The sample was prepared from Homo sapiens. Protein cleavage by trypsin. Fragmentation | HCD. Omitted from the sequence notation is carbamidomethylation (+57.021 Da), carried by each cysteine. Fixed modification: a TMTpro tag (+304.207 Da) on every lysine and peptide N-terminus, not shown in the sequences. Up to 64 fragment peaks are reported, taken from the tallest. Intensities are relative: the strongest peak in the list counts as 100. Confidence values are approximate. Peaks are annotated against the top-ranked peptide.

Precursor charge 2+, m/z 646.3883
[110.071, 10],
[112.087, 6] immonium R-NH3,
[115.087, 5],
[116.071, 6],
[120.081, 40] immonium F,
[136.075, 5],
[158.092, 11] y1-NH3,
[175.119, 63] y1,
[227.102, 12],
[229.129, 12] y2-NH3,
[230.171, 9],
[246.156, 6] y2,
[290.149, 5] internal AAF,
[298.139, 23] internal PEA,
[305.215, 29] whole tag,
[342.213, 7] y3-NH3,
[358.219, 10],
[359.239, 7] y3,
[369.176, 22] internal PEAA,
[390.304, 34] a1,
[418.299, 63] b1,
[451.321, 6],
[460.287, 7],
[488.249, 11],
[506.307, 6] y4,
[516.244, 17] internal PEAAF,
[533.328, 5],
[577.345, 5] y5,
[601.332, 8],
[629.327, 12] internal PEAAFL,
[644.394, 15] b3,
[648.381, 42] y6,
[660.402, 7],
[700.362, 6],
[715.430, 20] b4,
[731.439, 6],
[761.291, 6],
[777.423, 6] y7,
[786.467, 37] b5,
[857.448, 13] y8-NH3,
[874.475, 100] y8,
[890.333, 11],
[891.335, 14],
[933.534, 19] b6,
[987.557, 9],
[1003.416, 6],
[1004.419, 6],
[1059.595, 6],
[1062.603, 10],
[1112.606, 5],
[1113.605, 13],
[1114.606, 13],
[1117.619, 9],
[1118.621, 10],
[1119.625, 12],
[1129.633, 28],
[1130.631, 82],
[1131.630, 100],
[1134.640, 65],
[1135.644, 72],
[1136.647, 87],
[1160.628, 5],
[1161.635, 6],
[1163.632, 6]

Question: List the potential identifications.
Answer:
* LPEAAFLAR (prob. 0.99)

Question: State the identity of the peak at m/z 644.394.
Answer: mz=644.394; ion=b3; description=the first 3 residues (LPE), charge 1+

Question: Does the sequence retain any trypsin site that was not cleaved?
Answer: No missed cleavages.

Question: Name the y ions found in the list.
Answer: y1, y2, y3, y4, y5, y6, y7 and y8.

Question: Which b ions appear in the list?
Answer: b1, b3, b4, b5 and b6.